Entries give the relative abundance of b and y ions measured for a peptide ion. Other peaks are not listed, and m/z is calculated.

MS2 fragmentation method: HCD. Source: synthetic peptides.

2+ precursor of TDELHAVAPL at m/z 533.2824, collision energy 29
m/z 217.082 I 1 = b2
m/z 229.155 I 100 = y2
m/z 300.192 I 14 = y3
m/z 383.690 I 1 = b7²⁺
m/z 419.209 I 3 = b8²⁺
m/z 467.735 I 5 = b9²⁺
m/z 596.267 I 10 = b5
m/z 667.305 I 22 = b6
m/z 766.373 I 34 = b7
m/z 837.410 I 72 = b8
m/z 849.483 I 1 = y8

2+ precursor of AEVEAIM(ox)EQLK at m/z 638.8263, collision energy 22
m/z 147.113 I 17 = y1
m/z 201.087 I 79 = b2
m/z 260.197 I 10 = y2
m/z 300.155 I 48 = b3
m/z 388.255 I 6 = y3
m/z 424.731 I 3 = y7²⁺
m/z 429.198 I 27 = b4
m/z 489.252 I 7 = y8²⁺
m/z 500.235 I 27 = b5
m/z 517.298 I 15 = y4
m/z 538.786 I 100 = y9²⁺
m/z 603.308 I 4 = y10²⁺
m/z 613.319 I 15 = b6
m/z 664.333 I 48 = y5
m/z 760.355 I 7 = b7
m/z 777.417 I 51 = y6
m/z 848.455 I 76 = y7
m/z 889.397 I 3 = b8
m/z 977.497 I 75 = y8
m/z 1017.456 I 6 = b9
m/z 1076.566 I 36 = y9
m/z 1130.540 I 10 = b10

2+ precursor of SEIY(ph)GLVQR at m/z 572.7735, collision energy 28
m/z 175.119 I 10 = y1
m/z 217.082 I 57 = b2
m/z 303.178 I 18 = y2
m/z 330.166 I 12 = b3
m/z 402.246 I 20 = y3
m/z 464.736 I 88 = y7²⁺
m/z 515.330 I 7 = y4
m/z 572.352 I 64 = y5
m/z 573.196 I 6 = b4
m/z 630.217 I 2 = b5
m/z 743.301 I 2 = b6
m/z 815.381 I 100 = y6
m/z 928.465 I 54 = y7

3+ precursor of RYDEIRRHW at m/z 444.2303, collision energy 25
m/z 205.097 I 9 = y1
m/z 342.156 I 5 = y2
m/z 384.225 I 100 = y5²⁺
m/z 417.217 I 1 = b6²⁺
m/z 435.199 I 29 = b3
m/z 448.746 I 38 = y6²⁺
m/z 495.267 I 20 = b7²⁺
m/z 498.257 I 1 = y3
m/z 563.797 I 12 = b8²⁺
m/z 564.241 I 44 = b4
m/z 587.791 I 4 = y8²⁺

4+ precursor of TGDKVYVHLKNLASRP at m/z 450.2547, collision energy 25
m/z 116.071 I 4 = y1
m/z 159.076 I 8 = b2
m/z 215.624 I 2 = y4²⁺
m/z 272.172 I 7 = y2
m/z 274.103 I 5 = b3
m/z 329.188 I 2 = y6²⁺
m/z 332.669 I 1 = b6²⁺
m/z 345.873 I 19 = y9³⁺
m/z 359.204 I 100 = y3
m/z 378.896 I 4 = y10³⁺
m/z 381.217 I 2 = b10³⁺
m/z 382.203 I 1 = b7²⁺
m/z 393.235 I 4 = y7²⁺
m/z 402.198 I 3 = b4
m/z 419.231 I 8 = b11³⁺
m/z 430.241 I 80 = y4
m/z 433.251 I 5 = y11³⁺
m/z 449.777 I 32 = y8²⁺
m/z 456.926 I 22 = b12³⁺
m/z 466.273 I 9 = y12³⁺
m/z 480.605 I 15 = b13³⁺
m/z 501.267 I 7 = b5
m/z 507.274 I 5 = b9²⁺
m/z 508.972 I 11 = y13³⁺
m/z 518.307 I 45 = y9²⁺
m/z 543.325 I 17 = y5
m/z 547.314 I 27 = y14³⁺
m/z 561.649 I 3 = b15³⁺
m/z 566.321 I 57 = y15³⁺
m/z 567.841 I 11 = y10²⁺
m/z 571.322 I 18 = b10²⁺
m/z 628.343 I 15 = b11²⁺
m/z 649.372 I 8 = y11²⁺
m/z 657.368 I 11 = y6
m/z 664.330 I 17 = b6
m/z 684.885 I 5 = b12²⁺
m/z 698.907 I 6 = y12²⁺
m/z 763.398 I 12 = b7
m/z 785.463 I 3 = y7
m/z 898.547 I 2 = y8

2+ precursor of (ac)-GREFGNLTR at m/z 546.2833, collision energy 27
m/z 175.119 I 100 = y1
m/z 256.140 I 35 = b2
m/z 276.167 I 16 = y2
m/z 352.162 I 4 = b6²⁺
m/z 385.183 I 17 = b3
m/z 389.251 I 7 = y3
m/z 408.704 I 4 = b7²⁺
m/z 459.227 I 13 = b8²⁺
m/z 496.767 I 6 = y8²⁺
m/z 503.294 I 9 = y4
m/z 532.251 I 9 = b4
m/z 560.315 I 48 = y5
m/z 589.273 I 6 = b5
m/z 703.316 I 28 = b6
m/z 707.383 I 43 = y6
m/z 816.400 I 25 = b7
m/z 836.426 I 31 = y7
m/z 917.448 I 37 = b8

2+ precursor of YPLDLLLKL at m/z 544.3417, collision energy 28
m/z 132.102 I 5 = y1
m/z 260.197 I 26 = y2
m/z 261.123 I 14 = b2
m/z 373.281 I 7 = y3
m/z 374.207 I 5 = b3
m/z 462.810 I 100 = y8²⁺
m/z 478.794 I 2 = b8²⁺
m/z 486.365 I 4 = y4
m/z 489.234 I 5 = b4
m/z 599.449 I 5 = y5
m/z 602.318 I 5 = b5
m/z 714.476 I 22 = y6
m/z 827.560 I 36 = y7
m/z 828.487 I 10 = b7
m/z 924.613 I 29 = y8
m/z 956.582 I 5 = b8

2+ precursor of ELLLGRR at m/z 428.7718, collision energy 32
m/z 175.119 I 90 = y1
m/z 243.134 I 88 = b2
m/z 251.166 I 16 = y4²⁺
m/z 307.708 I 53 = y5²⁺
m/z 331.220 I 3 = y2
m/z 356.218 I 18 = b3
m/z 364.250 I 100 = y6²⁺
m/z 388.242 I 37 = y3
m/z 469.302 I 3 = b4
m/z 501.326 I 57 = y4
m/z 614.410 I 46 = y5
m/z 682.425 I 23 = b6
m/z 727.494 I 3 = y6